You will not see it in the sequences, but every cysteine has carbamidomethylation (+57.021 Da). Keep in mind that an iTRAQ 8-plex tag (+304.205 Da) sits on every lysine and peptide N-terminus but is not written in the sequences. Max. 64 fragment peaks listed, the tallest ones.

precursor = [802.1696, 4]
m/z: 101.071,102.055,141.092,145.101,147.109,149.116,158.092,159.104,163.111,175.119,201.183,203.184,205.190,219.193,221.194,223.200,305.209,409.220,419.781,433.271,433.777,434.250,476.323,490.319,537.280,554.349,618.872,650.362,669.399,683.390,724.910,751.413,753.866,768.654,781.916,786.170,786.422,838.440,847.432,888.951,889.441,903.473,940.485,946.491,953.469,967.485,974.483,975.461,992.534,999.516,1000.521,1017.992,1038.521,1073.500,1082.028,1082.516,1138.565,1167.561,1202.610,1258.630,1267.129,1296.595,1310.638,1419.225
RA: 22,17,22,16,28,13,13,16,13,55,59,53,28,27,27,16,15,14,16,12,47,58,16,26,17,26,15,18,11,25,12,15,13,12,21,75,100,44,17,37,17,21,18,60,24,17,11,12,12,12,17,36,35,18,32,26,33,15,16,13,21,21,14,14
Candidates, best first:
1. EKLQEEM[Oxidation]LQREEAESTLQSFR: 99%
Modifications: oxidation on M7; Elemental formula: C122[13C]14H225N37[15N]2O47S; Backbone bonds with an ion: 17 of 20; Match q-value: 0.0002; Organism: Capra hircus; Observed mass: 3204.649 Da
Ions assigned: 175.119 -> y_1 +R, 409.220 -> y_3 +SF, 537.280 -> y_4 +Q, 650.362 -> y_5 +L, 751.413 -> y_6 +T, 838.440 -> y_7 +S, 967.485 -> y_8 +E, 1038.521 -> y_9 +A, 1167.561 -> y_10 +E, 1296.595 -> y_11 +E, 847.432 -> y_14 2+ +LQR, 434.250 -> b_1 +E, 433.777 -> b_2 2+ +K, 490.319 -> b_3 2+ +L, 554.349 -> b_4 2+ +Q, 618.872 -> b_5 2+ +E, 683.390 -> b_6 2+ +E, 158.092 -> y_1-NH3, 786.170 -> precursor-CH4SO 4+, 101.071 -> immonium Q, 102.055 -> immonium E, 786.422 -> precursor-CH4SO 4+ iso1

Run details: The sample derives from Capra hircus. The sample: strain: Anhui white goat; material: ovary; itraq mix: prepubertal and pubertal ovaries. Cleaved with trypsin. The instrument in this experiment was Q Exactive HF.